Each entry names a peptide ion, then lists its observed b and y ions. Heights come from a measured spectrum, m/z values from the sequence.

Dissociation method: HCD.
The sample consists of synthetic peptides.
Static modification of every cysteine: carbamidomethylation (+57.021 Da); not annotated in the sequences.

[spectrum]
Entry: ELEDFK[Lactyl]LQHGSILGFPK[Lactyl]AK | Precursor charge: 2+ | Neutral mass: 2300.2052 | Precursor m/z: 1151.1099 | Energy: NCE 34
mz,Rel. Int.,Annotation
147.1128,10,y1
218.1499,14,y2
243.1339,10,b2
418.2660,18,y3
487.2035,6,b4
515.3188,100,y4
662.3872,8,y5
719.4086,21,y6
832.4927,10,y7
1089.6302,14,y10
1226.6892,14,y11
1356.6431,9,b11
1469.7271,5,b12

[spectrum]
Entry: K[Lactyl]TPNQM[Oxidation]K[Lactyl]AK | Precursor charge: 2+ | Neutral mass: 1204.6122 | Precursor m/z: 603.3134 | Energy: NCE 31
mz,Rel. Int.,Annotation
147.1128,13,y1
218.1499,6,y2
302.1711,35,b2
418.2660,5,y3
452.7315,89,y7(2+)
503.2553,7,y8(2+)
565.3014,7,y4
641.3253,1,b5
693.3600,8,y5
807.4029,10,y6
904.4557,100,y7
1005.5034,3,y8

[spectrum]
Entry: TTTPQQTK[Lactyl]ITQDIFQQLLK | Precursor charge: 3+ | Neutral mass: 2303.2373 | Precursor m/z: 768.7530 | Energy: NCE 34
mz,Rel. Int.,Annotation
147.1128,49,y1
187.1441,9,y3(2+)
203.1026,19,b2
260.1969,34,y2
373.2809,23,y3
388.7369,6,y6(2+)
445.2789,7,y7(2+)
501.3395,34,y4
529.2617,9,b5
629.3981,30,y5
657.3203,9,b6
758.3679,12,b7
776.4665,100,y6
889.5505,50,y7
958.4840,20,b8
1004.5775,86,y8
1071.5681,11,b9
1132.6361,39,y9
1233.6837,59,y10
1346.7678,20,y11

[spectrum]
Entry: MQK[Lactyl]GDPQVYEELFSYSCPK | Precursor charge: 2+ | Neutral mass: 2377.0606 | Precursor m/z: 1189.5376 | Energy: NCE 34
mz,Rel. Int.,Annotation
147.1128,98,y1
244.1656,98,y2
260.1064,100,b2
460.2224,95,b3
632.2708,37,b5